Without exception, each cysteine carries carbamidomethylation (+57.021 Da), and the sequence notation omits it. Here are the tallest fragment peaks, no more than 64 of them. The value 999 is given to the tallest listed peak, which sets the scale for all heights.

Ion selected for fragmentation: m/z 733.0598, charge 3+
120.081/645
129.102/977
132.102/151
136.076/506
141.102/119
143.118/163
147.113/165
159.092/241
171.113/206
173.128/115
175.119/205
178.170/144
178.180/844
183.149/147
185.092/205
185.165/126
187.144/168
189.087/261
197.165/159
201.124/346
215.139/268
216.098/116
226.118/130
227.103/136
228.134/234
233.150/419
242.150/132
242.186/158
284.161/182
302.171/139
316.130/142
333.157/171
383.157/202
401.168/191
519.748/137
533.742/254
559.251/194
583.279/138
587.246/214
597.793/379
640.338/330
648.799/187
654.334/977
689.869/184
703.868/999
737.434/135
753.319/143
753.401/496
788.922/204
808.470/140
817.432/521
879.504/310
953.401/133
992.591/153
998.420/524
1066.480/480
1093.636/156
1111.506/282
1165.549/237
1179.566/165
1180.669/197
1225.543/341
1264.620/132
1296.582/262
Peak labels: 132.102 = y1+ | 233.150 = y2+ | 242.186 = b2+ | 597.793 = b12++ | 654.334 = b13++ | 703.868 = b14++ | 753.401 = b15++ | 788.922 = b16++ | 817.432 = b17++ | 215.139 = y2-H2O+ | 302.171 = y3-H2O+ | 216.098 = int SAG | 228.134 = int VAG | 242.150 = int AGL
Leading candidate: KLPETGTHDSAGLVVAGLMSTL
Probability: 0.90
Competing matches: none
Cleavages seen: 9 of 21
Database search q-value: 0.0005
Termini: one end was not made by the enzyme

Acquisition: The proteins were cleaved with trypsin. Instrument: Orbitrap Fusion Lumos, HCD.